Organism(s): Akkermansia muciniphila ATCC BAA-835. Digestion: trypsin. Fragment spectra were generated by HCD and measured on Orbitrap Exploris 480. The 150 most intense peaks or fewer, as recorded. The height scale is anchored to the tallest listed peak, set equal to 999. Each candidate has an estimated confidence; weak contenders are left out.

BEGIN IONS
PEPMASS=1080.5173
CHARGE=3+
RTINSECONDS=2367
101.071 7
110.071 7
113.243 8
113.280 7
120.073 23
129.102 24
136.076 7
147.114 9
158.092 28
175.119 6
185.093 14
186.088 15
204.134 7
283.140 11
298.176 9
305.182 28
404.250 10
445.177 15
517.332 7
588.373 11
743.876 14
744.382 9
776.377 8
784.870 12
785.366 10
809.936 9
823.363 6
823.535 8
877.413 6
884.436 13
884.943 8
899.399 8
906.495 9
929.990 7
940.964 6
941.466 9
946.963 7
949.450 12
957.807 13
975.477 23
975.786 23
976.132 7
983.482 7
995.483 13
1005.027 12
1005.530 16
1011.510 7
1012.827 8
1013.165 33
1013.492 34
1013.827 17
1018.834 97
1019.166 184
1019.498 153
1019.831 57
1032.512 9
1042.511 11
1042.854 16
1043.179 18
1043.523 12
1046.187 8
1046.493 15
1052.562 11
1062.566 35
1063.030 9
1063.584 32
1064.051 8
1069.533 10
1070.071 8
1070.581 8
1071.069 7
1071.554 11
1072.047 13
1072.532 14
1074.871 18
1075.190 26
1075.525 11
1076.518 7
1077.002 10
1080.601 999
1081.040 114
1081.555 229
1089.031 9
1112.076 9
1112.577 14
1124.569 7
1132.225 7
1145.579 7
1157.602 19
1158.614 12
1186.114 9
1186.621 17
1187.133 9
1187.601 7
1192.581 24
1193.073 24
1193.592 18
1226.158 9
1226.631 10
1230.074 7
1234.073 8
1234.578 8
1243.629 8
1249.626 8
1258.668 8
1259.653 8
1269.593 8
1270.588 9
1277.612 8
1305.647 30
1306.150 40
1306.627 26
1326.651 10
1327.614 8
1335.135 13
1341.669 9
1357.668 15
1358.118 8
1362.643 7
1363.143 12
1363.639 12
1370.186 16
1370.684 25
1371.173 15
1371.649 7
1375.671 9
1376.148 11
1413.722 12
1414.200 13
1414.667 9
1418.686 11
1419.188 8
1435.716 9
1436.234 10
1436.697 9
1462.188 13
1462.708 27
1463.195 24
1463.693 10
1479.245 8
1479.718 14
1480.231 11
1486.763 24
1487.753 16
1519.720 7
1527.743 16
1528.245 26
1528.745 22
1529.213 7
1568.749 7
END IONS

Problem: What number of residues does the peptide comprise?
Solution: 31 amino acid residues.

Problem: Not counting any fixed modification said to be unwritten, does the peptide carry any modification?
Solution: No, none.

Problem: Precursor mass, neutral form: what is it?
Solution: 3238.530 Da = 3 × (m/z − 1.00728).

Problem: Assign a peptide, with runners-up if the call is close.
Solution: NAPSMEGCNIVDKIGSHPMTPEEVDALVTGK
Probability: 99%

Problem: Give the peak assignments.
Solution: 1019.166: y29^3+ isotope, 1019.498: y29^3+ 2nd isotope, 1018.834: y29^3+, 1019.831: y29^3+ 3rd isotope, 1306.150: y25^2+ isotope, 1305.647: y25^2+, 305.182: y3, 158.092: a2, 1528.245: y29^2+ isotope, 1370.684: y26^2+ isotope, 129.102: y1-18, 1486.763: y14, 1528.745: y29^2+ 2nd isotope, 1157.602: y11, 1370.186: y26^2+, 1005.530: y19^2+ isotope, 1042.854: y30^3+ isotope, 1527.743: y29^2+, 445.177: internal-PSME, 186.088: b2, 1112.577: y21^2+ isotope, 743.876: y14^2+, 884.436: y17^2+, 1158.614: y11 isotope, 1005.027: y19^2+, 588.373: y6, 1042.511: y30^3+, 283.140: b3, 404.250: y4, 744.382: y14^2+ isotope, 1112.076: y21^2+, 147.114: y1, 941.466: y18^2+ isotope, 1435.716: y27^2+, 1258.668: y12, 884.943: y17^2+ isotope, 110.071: Imm-H, 204.134: y2, 517.332: y5, 877.413: b17^2+, 940.964: y18^2+